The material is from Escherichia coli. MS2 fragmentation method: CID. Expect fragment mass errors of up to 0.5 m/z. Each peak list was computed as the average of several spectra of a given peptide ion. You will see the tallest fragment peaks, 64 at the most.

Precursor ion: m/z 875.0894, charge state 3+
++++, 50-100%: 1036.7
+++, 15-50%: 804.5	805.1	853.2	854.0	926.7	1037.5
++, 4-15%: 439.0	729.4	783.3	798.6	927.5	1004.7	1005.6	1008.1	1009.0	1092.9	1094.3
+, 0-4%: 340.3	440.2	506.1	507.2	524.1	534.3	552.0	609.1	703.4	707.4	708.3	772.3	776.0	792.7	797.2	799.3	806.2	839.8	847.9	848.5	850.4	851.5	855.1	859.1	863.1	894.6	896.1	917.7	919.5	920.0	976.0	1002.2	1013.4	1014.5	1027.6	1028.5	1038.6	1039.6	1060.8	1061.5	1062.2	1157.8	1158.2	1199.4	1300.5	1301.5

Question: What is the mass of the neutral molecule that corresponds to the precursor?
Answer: Neutral mass: 2622.246 Da; formula: (m/z − 1.00728) × 3.

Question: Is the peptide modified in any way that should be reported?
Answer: Reportable modification: yes; cyclisation to pyroglutamate on Q1 and oxidation on M8.

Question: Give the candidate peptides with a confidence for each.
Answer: Q(pyro)TPEIGYM(ox)PGHLTWYFGEELKK
Chance of being right: 0.99

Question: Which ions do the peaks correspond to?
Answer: [(703.4, "y6"), (850.4, "y7 +F"), (1013.4, "y8 +Y"), (1199.4, "y9 +W"), (707.4, "y11²⁺ +LT"), (776.0, "y12²⁺ +H"), (853.2, "y14²⁺ +PG"), (926.7, "y15²⁺ +M(ox)"), (1008.1, "y16²⁺ +Y"), (1036.7, "y17²⁺ +G"), (1092.9, "y18²⁺ +I"), (1157.8, "y19²⁺ +E"), (439.0, "b4"), (552.0, "b5 +I"), (609.1, "b6 +G"), (772.3, "b7 +Y"), (804.5, "y13²⁺ or y20³⁺"), (1014.5, "y8 13C")]